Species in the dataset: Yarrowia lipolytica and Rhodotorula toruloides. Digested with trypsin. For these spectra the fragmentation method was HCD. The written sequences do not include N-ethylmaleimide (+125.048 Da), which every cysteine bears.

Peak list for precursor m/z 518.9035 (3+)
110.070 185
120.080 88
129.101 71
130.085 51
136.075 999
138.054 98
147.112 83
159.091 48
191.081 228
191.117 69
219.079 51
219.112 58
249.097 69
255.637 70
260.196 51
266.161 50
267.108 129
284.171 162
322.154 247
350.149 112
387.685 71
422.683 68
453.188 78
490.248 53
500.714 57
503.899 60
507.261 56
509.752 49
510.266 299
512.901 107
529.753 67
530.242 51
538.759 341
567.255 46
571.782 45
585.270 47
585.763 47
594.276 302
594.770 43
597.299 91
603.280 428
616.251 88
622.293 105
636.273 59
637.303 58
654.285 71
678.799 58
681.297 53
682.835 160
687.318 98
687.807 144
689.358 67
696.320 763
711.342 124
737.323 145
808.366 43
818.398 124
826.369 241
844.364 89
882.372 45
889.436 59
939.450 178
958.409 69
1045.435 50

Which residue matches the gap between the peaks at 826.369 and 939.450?
The peaks are 113.081 apart, matching leucine or isoleucine (L/I) with residue mass 113.084.

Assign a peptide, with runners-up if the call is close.
YWEHIDNSPEHK
P(correct): 0.99

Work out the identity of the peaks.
{"y1": 147.112, "y2": 284.171, "y4": 510.266, "y4++": 255.637, "y5": 597.299, "y6": 711.342, "y7": 826.369, "y8": 939.450, "y9++": 538.759, "y10++": 603.280, "y11++": 696.320, "b2": 350.149, "b4": 616.251, "b6": 844.364, "b6++": 422.683, "b7": 958.409, "b8": 1045.435, "b10++": 636.273, "y1-H2O": 129.101, "y1-NH3": 130.085, "y2-H2O": 266.161, "y7-H2O": 808.366, "y9-H2O++": 529.753, "y9-NH3++": 530.242, "y10-H2O++": 594.276, "y10-NH3++": 594.770, "y11-H2O++": 687.318, "y11-NH3++": 687.807, "a2": 322.154, "prec-H2O+++": 512.901, "int(EH-H2O)": 249.097, "int(EH)": 267.108, "int(WEH)": 453.188, "Imm-H": 110.070, "Imm-Y": 136.075, "Imm-W": 159.091}

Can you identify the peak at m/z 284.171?
m/z 284.171 = y2; the last 2 residues (HK), charge 1+.

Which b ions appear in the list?
b2, b4, b6, b7, b8 and b10.

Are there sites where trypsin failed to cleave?
Count: 0.

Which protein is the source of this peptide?
BY PROTMAP: gi|472586964|gb|EMS24463.1| SWI/SNF family DNA-dependent ATPase Ris1 [Rhodosporidium toruloides NP11] gi|647394852|emb|CDR36086.1| RHTO0S01e13960g1_1 [Rhodosporidium toruloides] (FGENESH: predicted gene_2.294, A0A0K3C6G7, Rhodotorula toruloides), residues 93 to 104.